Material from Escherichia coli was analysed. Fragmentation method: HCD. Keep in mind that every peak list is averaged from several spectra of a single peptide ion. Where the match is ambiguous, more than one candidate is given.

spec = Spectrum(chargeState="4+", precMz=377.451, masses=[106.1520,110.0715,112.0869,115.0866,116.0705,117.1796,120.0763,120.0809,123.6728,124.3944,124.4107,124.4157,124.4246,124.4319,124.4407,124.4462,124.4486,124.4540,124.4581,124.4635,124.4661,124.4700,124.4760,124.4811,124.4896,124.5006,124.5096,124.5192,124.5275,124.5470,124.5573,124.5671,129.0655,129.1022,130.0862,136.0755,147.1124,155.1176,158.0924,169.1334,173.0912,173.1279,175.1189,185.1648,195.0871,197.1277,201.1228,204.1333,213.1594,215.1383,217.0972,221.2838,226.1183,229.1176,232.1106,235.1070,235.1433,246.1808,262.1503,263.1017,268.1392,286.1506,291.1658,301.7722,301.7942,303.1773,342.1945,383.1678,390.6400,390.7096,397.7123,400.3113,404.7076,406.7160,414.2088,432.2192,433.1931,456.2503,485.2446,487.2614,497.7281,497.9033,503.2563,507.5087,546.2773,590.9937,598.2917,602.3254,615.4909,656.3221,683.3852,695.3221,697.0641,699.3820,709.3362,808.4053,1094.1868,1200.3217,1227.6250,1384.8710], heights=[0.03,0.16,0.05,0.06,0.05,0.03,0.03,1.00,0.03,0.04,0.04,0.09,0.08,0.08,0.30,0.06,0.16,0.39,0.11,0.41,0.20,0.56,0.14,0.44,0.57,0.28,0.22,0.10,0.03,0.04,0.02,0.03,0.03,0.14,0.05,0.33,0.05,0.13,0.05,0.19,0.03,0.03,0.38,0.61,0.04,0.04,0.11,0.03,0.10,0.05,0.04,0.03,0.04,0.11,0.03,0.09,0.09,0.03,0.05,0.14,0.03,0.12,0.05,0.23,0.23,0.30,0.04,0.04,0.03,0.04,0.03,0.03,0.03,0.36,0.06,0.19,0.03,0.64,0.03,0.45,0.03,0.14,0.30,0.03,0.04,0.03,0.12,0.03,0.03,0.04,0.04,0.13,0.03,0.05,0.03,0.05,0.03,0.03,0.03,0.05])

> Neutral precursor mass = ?
With 1.00728 as the proton mass, (m/z − 1.00728) × 4 = 1505.775 Da.

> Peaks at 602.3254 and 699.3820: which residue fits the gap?
The gap equals 97.0566 and corresponds to proline (P), which has a residue mass of 97.0528.

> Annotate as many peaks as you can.
| m/z | ion |
|---|---|
| 175.12 | y1 |
| 303.18 | y2 |
| 432.22 | y3 |
| 503.26 | y4 |
| 602.33 | y5 |
| 699.38 | y6 |
| 695.32 | b6 |
| 808.41 | b7 |
| 404.71 | b7(2+) |
| 158.09 | y1-NH3 |
| 286.15 | y2-NH3 |
| 414.21 | y3-H2O |
| 485.24 | y4-H2O |
| 1227.63 | y11-NH3 |
| 235.14 | a2 |
| 110.07 | imm. H |
| 112.09 | imm. R-NH3 |
| 136.08 | imm. Y |

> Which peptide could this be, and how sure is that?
{"VYGHTHLPVAEQR": 0.99}

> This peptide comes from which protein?
Phosphodiesterase YfcE (yfcE, P67095), residues 124 to 136.

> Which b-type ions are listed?
b6 and b7.

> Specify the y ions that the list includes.
y1, y2, y3, y4, y5 and y6.

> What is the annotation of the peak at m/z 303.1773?
m/z 303.1773 is due to y2, that is, the last 2 residues (QR), charge 1+.